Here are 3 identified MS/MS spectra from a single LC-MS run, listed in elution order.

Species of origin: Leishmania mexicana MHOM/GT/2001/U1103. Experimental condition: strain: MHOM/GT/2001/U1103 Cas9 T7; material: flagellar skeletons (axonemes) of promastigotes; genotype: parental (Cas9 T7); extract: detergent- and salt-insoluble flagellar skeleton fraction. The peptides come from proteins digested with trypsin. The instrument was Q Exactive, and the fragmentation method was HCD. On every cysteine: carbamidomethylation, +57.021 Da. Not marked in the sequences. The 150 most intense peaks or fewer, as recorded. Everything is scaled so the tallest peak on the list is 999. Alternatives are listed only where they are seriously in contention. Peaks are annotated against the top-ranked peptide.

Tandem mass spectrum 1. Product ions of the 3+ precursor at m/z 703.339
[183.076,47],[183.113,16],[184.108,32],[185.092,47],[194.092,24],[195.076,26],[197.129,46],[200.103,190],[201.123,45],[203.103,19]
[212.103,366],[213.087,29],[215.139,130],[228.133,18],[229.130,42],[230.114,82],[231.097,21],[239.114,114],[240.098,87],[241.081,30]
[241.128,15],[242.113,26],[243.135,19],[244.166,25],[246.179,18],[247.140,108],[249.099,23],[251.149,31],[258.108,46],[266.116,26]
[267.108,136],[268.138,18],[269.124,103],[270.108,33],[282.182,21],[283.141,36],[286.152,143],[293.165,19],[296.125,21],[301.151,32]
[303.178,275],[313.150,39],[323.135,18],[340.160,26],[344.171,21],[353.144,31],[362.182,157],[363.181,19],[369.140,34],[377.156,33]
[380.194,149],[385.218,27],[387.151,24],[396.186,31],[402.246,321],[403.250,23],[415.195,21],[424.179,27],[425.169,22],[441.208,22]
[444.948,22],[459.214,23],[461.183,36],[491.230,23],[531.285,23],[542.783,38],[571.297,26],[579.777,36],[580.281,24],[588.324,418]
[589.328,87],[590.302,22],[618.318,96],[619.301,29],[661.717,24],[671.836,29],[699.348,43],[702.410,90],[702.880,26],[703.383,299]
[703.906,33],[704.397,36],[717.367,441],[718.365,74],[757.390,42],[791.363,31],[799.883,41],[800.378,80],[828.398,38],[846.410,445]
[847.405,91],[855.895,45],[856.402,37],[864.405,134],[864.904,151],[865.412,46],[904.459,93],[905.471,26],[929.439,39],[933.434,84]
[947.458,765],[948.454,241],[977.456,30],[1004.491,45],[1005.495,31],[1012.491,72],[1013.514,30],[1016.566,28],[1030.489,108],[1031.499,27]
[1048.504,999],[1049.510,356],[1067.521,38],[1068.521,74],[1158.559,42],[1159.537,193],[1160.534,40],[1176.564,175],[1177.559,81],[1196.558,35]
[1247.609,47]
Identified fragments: 303.178: y2 +QR, 402.246: y3 +V, 531.285: y4 +E, 618.318: y5 +S, 542.783: y8^2+ +YFR, 799.883: y12^2+, 864.405: y13^2+ +E, 243.135: b2 +EL, 380.194: b3 +H, 286.152: y2-17, 385.218: y3-17, 301.151: y5-17^2+, 757.390: y6-17, 904.459: y7-17, 1067.521: y8-17, 1196.558: y9-17, 791.363: y12-17^2+, 855.895: y13-17^2+, 362.182: b3-18, 491.230: b4-18, 215.139: a2, 369.140: int. EQE-18, 387.151: int. EQE, 363.181: b3-18 M+1, 403.250: y3 M+1, 800.378: y12^2+ M+1, 856.402: y13-17^2+ M+1, 864.904: y13^2+ M+1, 865.412: y13^2+ M+2, 905.471: y7-17 M+1, 1068.521: y8-17 M+1
Candidate sequences: {"ELHEQEQEYFRSEVQR as its M+1 isotope": "secure, 99%"}
Intensity explained: 23%
From protein: T-complex protein 1 subunit epsilon (LMXM_31_1000, E9B2M5)
Measured neutral mass: 2106.995 Da (M+1 peak)

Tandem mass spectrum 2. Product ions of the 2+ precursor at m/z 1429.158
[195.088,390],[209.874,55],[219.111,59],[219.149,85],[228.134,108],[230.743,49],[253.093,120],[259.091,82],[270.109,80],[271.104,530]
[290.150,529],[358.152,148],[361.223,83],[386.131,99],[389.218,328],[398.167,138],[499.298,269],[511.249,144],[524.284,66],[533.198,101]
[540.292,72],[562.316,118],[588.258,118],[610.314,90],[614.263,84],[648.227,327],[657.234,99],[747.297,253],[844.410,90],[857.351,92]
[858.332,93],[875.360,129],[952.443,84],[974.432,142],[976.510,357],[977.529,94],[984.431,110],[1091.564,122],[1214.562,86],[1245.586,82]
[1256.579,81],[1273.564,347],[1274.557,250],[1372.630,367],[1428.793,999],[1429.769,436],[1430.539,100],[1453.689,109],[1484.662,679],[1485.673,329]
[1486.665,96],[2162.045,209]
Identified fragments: 271.104: y2 +HD, 386.131: y3 +D, 533.198: y4 +F, 648.227: y5 +D, 747.297: y6 +V, 875.360: y7 +Q, 974.432: y8 +V, 1484.662: y13, 290.150: b3 +AAF, 389.218: b4 +V, 1273.564: b12, 1372.630: b13 +V, 253.093: y2-18, 857.351: y7-18, 858.332: y7-17, 361.223: a4, 219.111: int. AF, 228.134: int. VQ, 270.109: int. PGD, 398.167: int. PGDQ, 511.249: int. PGDQI, 1274.557: b12 M+1, 1485.673: y13 M+1, 1486.665: y13 M+2
Candidate sequences: {"AAFVIDSSNACHVPGDQIVQVDFDHD as its M+1 isotope": "probable, 90%"}
Intensity explained: 54%
From protein: Flagellar attachment zone protein (LMXM_33_0680, E9B4N7)
Measured neutral mass: 2856.301 Da (M+1 peak)

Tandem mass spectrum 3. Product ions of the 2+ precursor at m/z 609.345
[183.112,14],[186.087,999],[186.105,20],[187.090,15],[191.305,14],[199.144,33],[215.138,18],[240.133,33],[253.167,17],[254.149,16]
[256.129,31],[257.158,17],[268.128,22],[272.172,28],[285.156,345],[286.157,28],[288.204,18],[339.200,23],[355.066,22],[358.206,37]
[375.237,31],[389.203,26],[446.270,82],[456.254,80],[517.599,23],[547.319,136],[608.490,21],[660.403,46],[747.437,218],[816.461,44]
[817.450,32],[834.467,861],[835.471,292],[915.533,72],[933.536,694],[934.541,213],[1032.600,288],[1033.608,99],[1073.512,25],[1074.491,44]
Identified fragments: 288.204: y2 +LR, 375.237: y3 +S, 446.270: y4 +A, 547.319: y5 +T, 660.403: y6 +L, 747.437: y7 +S, 834.467: y8 +S, 933.536: y9 +V, 1032.600: y10 +V, 186.087: b2 +GQ, 285.156: b3 +V, 358.206: y3-17, 816.461: y8-18, 915.533: y9-18, 268.128: b3-17, 257.158: a3, 199.144: int. VV, 215.138: int. LT, 389.203: int. SSLT, 187.090: b2 M+1, 286.157: b3 M+1, 835.471: y8 M+1, 934.541: y9 M+1, 1033.608: y10 M+1
Candidate sequences: {"GQVVSSLTASLR": "secure, 99%"}
Intensity explained: 91%
Measured neutral mass: 1216.675 Da